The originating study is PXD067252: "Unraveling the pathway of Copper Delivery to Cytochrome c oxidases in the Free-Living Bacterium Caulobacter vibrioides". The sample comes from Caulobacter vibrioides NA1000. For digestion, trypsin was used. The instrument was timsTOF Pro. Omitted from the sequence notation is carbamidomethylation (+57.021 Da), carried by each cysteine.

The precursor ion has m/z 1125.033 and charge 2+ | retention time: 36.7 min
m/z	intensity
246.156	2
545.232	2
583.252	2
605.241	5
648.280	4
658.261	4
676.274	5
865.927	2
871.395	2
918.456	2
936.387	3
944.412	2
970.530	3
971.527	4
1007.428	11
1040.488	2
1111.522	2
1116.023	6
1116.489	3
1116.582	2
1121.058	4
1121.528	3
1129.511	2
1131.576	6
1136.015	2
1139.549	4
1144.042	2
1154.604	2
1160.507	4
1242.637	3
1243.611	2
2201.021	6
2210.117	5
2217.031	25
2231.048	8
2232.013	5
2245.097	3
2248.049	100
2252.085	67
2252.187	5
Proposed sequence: MGWTEAPYAPCPATTGQIAAR
Match probability: 0.90
Other possibilities: n/a
Formula: C98H149N27O30S2
Monoisotopic mass: 2248.0405 Da
Intensity explained: 13%
Protein match: 2-dehydro-3-deoxygalactonokinase (CCNA_00826, A0A0H3C6M3)
Residues: 71-91
Observed mass: 2248.051 Da
Residues whose order the peaks leave open: M1-E5, P7-Y8, P10-A19, A20-R21
Identified fragments: 246.156 is y2, 605.241 is b5, 648.280 is a6, 658.261 is b6-H2O, 676.274 is b6, 936.387 is b8, 1007.428 is b9, 1116.023 is parent-H2O++, 1242.637 is y12